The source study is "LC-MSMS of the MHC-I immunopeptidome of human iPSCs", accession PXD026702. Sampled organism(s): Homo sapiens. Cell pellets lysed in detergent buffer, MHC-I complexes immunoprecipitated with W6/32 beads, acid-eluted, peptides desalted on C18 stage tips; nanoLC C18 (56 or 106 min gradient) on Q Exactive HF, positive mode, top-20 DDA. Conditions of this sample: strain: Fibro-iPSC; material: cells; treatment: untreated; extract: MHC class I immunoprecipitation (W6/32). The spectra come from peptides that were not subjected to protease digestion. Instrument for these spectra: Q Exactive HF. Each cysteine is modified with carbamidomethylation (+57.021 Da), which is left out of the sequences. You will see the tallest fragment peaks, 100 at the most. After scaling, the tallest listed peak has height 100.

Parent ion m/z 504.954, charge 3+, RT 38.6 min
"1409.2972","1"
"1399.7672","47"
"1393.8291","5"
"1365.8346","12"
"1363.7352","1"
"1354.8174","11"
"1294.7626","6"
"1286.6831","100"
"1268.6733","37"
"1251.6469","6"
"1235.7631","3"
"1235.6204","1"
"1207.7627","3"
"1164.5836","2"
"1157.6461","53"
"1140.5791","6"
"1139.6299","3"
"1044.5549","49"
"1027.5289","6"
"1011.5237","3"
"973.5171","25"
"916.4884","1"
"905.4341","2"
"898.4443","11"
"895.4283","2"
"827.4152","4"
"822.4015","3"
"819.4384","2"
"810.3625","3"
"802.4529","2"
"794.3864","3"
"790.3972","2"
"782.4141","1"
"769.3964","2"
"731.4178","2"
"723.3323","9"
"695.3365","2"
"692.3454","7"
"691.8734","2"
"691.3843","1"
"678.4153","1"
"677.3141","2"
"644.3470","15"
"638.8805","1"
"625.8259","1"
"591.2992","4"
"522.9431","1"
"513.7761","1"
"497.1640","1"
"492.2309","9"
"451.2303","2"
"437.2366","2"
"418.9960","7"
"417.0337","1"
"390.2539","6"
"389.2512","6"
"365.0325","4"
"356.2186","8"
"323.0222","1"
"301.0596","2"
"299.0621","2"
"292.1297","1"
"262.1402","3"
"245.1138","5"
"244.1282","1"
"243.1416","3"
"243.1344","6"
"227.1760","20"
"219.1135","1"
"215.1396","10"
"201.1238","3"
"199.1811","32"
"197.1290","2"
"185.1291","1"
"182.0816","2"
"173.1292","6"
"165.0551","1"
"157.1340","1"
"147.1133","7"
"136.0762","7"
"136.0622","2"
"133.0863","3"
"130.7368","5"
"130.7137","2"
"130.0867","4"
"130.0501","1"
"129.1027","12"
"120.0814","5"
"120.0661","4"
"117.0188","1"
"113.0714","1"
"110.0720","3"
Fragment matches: 147.11 -> y1 +K, 389.25 -> y3 +NK, 731.42 -> y6 +ARD, 802.45 -> y7 +A, 973.52 -> y9 +GN, 1044.55 -> y10 +A, 1157.65 -> y11 +L, 1286.68 -> y12 +E, 1399.77 -> y13 +L, 227.18 -> b2 +IL, 356.22 -> b3 +E, 129.10 -> y1-H2O, 130.09 -> y1-NH3, 244.13 -> y4-NH3++, 1027.53 -> y10-NH3, 513.78 -> y10-H2O++, 1139.63 -> y11-H2O, 1268.67 -> y12-H2O, 691.38 -> y13-H2O++, 691.87 -> y13-NH3++, 199.18 -> a2, 157.13 -> int LA-CO, 185.13 -> int LA, 215.14 -> int LE-CO, 243.13 -> int LE
Potential peptides:
  ILELAGNAARDNKK (confidence 99%)
Modified residues: none
Molecular formula: C64H113N21O21
Matched intensity: 64%
Bond coverage: 9 of 13
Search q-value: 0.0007
Order not shown by the fragments: G6-N7, A9-D11, N12-K13
Likely also present: ILHDDEVTVTEDK, 3+, precursor 505.25. Ions: 262.14 -> y2, 492.23 -> y4, 591.30 -> y5, 692.35 -> y6, 723.33 -> b6, 822.40 -> b7